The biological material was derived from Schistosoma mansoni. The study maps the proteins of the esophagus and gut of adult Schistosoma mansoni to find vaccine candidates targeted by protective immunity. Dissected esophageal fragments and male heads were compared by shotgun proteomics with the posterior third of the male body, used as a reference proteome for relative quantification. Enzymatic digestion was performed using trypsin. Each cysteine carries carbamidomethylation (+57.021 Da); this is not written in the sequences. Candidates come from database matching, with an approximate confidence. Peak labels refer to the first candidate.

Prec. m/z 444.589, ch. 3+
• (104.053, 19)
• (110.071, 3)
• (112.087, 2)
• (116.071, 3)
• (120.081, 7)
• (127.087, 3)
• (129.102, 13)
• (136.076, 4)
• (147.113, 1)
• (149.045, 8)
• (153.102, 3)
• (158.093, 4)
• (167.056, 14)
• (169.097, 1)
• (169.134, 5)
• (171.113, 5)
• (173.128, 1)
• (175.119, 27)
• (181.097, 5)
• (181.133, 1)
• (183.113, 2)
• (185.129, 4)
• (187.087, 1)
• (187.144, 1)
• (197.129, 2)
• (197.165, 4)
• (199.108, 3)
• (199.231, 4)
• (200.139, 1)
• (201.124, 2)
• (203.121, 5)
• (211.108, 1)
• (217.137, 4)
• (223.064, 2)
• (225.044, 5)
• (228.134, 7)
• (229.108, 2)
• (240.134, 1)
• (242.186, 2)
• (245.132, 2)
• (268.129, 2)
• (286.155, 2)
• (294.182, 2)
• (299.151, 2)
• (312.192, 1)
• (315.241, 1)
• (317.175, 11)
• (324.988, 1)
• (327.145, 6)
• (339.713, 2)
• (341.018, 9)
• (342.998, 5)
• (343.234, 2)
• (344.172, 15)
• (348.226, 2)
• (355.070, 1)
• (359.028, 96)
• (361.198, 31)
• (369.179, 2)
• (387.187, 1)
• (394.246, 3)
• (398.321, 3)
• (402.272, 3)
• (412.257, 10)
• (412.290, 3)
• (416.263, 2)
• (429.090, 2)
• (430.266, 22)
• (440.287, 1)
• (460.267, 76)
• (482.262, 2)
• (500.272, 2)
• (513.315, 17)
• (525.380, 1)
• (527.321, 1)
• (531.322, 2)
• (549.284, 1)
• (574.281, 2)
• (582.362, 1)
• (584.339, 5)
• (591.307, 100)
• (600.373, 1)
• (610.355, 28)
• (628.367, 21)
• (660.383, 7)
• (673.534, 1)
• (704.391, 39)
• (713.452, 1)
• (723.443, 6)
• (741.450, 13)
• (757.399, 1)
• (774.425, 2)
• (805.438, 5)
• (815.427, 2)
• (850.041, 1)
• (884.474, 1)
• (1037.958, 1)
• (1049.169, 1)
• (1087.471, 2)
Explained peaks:
m/z 104.05: M immonium
m/z 112.09: R-NH3 immonium
m/z 158.09: y1-NH3
m/z 171.11: int. PT-CO
m/z 175.12: y1
m/z 181.10: int. PT-H2O
m/z 199.11: int. PT
m/z 217.14: int. LM-CO
m/z 242.19: b2
m/z 245.13: int. LM
m/z 286.16: int. VW
m/z 294.18: int. PTL-H2O
m/z 312.19: int. PTL
m/z 315.24: a3
m/z 343.23: b3
m/z 344.17: y2-NH3
m/z 361.20: y2
m/z 387.19: int. TSPT
m/z 402.27: a4
m/z 412.26: b4-H2O
m/z 430.27: b4
m/z 460.27: y3
m/z 527.32: b5
m/z 574.28: y4-NH3
m/z 591.31: y4
m/z 600.37: a6
m/z 610.36: b6-H2O
m/z 628.37: b6
m/z 704.39: y5
m/z 713.45: a7
m/z 723.44: b7-H2O
m/z 741.45: b7
m/z 805.44: y6
m/z 884.47: y7-H2O
Top candidate: KITSPTLMVWR
Assignment confidence: 99%
Could also be: none
Molecular formula: C61H102N16O15S
Cleavages seen: 9 of 10
Residues whose order the peaks leave open: K1-I2